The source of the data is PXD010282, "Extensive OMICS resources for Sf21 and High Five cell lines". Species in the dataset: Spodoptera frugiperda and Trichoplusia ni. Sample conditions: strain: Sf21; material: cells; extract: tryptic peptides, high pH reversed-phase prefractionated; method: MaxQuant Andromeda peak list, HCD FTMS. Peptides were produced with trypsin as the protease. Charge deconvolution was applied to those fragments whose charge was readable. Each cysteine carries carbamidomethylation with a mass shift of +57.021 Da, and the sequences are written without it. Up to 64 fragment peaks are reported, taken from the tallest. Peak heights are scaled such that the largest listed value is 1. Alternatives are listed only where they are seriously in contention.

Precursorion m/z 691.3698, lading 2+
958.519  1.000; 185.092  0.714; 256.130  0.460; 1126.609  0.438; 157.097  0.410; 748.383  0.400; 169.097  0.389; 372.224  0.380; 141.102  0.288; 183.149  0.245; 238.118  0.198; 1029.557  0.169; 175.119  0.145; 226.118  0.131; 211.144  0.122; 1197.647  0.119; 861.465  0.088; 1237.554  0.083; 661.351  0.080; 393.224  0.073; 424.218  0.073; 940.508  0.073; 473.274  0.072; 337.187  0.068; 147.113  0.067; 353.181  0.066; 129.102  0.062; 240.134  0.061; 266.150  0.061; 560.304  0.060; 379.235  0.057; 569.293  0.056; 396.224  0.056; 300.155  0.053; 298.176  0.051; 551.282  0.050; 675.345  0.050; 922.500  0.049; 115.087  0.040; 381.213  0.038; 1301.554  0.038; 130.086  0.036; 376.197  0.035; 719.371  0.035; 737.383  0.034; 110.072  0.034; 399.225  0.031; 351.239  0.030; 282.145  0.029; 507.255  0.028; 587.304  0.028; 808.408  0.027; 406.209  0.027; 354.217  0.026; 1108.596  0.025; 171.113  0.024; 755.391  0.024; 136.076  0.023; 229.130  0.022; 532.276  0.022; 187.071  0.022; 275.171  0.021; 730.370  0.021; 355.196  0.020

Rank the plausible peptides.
{"SPAPAPISTSTPQK": "secure"}

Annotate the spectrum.
129.102 → y1-18
130.086 → y1-17
141.102 → internal PA-28
147.113 → y1
157.097 → a2
169.097 → internal PA
183.149 → internal PI-28
185.092 → b2
211.144 → internal PI
226.118 → internal PQ
238.118 → b3-18
240.134 → internal APA
256.130 → b3
266.150 → internal PAP
275.171 → y2
298.176 → internal PIS
337.187 → internal PAPA
353.181 → b4
355.196 → y3-17
372.224 → y3
379.235 → internal PAPI
396.224 → a5
399.225 → internal PIST
406.209 → b5-18
424.218 → b5
473.274 → y4
560.304 → y5
587.304 → internal PISTST
661.351 → y6
730.370 → y7-18
748.383 → y7
861.465 → y8
940.508 → y9-18
958.519 → y9
1029.557 → y10
1108.596 → y11-18
1126.609 → y11
1197.647 → y12